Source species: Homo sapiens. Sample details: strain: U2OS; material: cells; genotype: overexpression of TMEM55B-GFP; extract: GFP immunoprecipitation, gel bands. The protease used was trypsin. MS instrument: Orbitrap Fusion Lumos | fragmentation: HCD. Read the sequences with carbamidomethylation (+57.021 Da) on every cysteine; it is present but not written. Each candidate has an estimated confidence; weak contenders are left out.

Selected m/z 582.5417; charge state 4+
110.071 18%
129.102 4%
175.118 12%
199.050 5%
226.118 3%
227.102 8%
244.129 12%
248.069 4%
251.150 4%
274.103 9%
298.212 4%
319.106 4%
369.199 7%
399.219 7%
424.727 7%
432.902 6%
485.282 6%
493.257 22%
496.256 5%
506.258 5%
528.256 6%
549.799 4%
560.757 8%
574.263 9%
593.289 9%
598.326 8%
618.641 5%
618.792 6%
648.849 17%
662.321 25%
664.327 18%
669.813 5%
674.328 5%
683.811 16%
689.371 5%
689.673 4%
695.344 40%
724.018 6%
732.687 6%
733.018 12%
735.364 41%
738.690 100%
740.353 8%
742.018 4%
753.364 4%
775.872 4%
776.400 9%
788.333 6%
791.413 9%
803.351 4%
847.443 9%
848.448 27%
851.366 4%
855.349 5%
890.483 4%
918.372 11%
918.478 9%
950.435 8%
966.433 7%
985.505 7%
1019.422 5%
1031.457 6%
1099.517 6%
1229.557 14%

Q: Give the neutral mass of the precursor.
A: Neutral mass = 4 × (m/z − 1.00728) = 2326.138 Da.

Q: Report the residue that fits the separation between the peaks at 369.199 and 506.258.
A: Delta = 137.059; match: histidine (H) (residue mass 137.059).

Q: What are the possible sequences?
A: INVM[Oxidation]NRGDDTPLHLAASHGHR
Match confidence: secure
Competing matches: none found

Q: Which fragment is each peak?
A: 738.690 y20+++; 735.364 y7+; 848.448 y8+; 493.257 y9++; 664.327 y6+; 110.071 Imm-H; 648.849 y12++; 1229.557 b11+; 175.118 y1+; 593.289 y5+; 598.326 y11++; 740.353 b13++; 399.219 y11+++; 424.727 y8++; 985.505 y9+; 369.199 y3+; 1031.457 b9+; 432.902 y12+++; 618.641 y17+++; 506.258 y4+; 251.150 internal-LH; 549.799 y10++

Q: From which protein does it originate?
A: Scaffold protein ILK (ILK, Q13418), residues 60 to 80.

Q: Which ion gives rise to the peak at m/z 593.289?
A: You are looking at y5+ at m/z 593.289, which corresponds to the last 5 residues (SHGHR), charge 1+.

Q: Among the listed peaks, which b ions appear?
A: b9, b11 and b13.

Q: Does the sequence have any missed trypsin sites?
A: Yes; the enzyme missed 1, after R6.